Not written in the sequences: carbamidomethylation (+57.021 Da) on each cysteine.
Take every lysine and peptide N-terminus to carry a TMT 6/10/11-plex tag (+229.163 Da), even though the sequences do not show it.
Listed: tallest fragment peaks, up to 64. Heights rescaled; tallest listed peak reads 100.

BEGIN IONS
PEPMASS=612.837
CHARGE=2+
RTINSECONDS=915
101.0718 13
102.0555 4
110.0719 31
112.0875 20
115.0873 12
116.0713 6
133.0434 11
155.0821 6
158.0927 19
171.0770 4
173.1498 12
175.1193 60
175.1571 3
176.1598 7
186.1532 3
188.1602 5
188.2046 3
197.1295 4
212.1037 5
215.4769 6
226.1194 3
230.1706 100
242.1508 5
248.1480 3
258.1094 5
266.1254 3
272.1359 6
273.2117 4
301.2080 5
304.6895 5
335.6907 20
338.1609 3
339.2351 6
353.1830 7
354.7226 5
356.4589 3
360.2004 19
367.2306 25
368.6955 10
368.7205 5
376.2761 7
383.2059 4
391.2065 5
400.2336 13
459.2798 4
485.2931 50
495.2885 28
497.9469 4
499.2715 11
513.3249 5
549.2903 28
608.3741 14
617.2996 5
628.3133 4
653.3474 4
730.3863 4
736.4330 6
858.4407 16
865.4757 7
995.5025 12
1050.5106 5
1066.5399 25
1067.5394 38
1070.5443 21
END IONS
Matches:
  HQLQEANR, 99%
Calculated mass: 1223.6574 Da
Intensity explained: 49%
Cleavages seen: 6 of 7
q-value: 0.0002
Source protein: Clustered mitochondria protein homolog (Cluh, Q5SW19)
Taxon: Mus musculus
Neutral mass: 1223.659 Da
Assigned peaks:
101.07 imm(Q)
102.06 imm(E)
110.07 imm(H)
112.09 imm(R-NH3)
158.09 y1-NH3
175.12 y1
230.17 cleaved tag
272.14 y2-NH3
339.24 a1
360.20 y3
367.23 b1
368.72 b4²⁺
495.29 b2
608.37 b3
617.30 y5
730.39 y6
736.43 b4
858.44 y7
865.48 b5

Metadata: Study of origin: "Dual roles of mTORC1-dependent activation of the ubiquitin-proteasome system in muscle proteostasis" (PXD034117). Organism of origin: Mus musculus. Recorded for this sample: material: skeletal muscle. The digesting enzyme was trypsin. Data were collected on Q Exactive HF.